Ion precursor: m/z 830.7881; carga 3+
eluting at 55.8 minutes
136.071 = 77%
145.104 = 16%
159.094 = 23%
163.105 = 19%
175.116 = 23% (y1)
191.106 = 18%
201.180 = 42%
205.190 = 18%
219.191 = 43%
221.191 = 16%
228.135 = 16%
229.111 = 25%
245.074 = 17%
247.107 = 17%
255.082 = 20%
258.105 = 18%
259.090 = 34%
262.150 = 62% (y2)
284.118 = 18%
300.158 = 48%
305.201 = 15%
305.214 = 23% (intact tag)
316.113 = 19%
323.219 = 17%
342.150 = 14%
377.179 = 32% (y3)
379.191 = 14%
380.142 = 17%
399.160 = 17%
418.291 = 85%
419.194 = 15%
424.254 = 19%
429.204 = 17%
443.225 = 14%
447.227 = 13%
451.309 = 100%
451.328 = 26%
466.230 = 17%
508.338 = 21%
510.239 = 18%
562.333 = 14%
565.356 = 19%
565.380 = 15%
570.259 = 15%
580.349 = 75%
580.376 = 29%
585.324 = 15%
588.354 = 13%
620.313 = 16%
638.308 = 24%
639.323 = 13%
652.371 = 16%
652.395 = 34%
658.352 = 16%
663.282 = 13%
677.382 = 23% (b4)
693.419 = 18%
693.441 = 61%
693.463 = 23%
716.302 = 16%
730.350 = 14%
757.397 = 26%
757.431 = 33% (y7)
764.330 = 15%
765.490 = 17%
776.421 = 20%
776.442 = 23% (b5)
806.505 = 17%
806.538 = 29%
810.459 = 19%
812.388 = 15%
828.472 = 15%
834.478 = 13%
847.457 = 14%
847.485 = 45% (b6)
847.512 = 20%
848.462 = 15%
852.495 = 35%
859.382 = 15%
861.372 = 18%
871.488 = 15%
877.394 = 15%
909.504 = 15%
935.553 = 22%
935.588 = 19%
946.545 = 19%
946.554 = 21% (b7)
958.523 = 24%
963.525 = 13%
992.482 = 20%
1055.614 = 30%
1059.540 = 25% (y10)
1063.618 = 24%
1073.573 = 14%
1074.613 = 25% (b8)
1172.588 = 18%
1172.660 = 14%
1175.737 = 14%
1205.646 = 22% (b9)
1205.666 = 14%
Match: (itraq8)-SGDLVAVQMILTSNPLAVN(deam)SR
Confidence: 0.85
Modified residues: an iTRAQ 8-plex tag on the N-terminus and deamidation on N19; Chemical formula: C100[13C]7H184N29[15N]O35S; Monoisotopic mass: 2489.3466 Da; Matched intensity: 15%; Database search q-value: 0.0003; Neutral mass: 2489.342 Da; Order not shown by the fragments: S1-L4, T12-N14, P15-V18

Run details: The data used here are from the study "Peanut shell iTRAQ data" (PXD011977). The sample was prepared from Arachis hypogaea. Recorded for this sample: run type: fraction series; material: shell; extract: high-pH reversed-phase peptide fraction; itraq channels: mixed treatment conditions. The protease used was trypsin. Acquisition instrument: TripleTOF 5600.